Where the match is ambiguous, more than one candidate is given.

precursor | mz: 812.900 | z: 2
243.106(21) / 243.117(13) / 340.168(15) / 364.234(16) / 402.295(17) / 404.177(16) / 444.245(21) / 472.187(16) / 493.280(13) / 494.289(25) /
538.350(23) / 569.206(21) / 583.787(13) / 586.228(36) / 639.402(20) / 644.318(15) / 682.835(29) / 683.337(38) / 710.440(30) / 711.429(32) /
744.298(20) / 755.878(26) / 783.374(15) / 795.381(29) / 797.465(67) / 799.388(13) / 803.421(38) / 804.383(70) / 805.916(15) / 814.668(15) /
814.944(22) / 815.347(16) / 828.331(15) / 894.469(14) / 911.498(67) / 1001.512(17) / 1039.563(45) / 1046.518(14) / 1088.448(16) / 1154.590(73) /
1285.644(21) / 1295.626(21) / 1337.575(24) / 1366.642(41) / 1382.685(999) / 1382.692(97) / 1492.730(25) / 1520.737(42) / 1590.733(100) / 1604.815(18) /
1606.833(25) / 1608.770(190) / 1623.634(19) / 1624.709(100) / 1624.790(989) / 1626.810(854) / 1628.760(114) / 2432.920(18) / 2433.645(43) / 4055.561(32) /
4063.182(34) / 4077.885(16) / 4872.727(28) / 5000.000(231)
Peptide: NQPMDQNSATHLIR 99%
Modified residues: none | Neutral mass: 1623.785 Da | Order not fixed by the main ion series: H11-L12, I13-R14
Peak assignments:
1382.685 y12
1624.790 p
1154.590 y10
804.383 p-NH3²⁺
797.465 y7
911.498 y8
1039.563 y9
683.337 y12-NH3²⁺
586.228 b5
710.440 y6
682.835 y12-H2O²⁺
755.878 y13²⁺
1492.730 y13-H2O
1337.575 b12
538.350 y4
1285.644 y11
243.106 b2
569.206 b5-NH3
639.402 y5
472.187 int QPMD
364.234 int HLI
828.331 b7
340.168 b3
894.469 y8-NH3

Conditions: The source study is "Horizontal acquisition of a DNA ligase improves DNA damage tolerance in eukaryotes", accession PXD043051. Sample species: Adineta vaga. Sample conditions: material: whole animal soluble protein extract. The enzyme used for digestion was trypsin. Instrument | timsTOF Pro.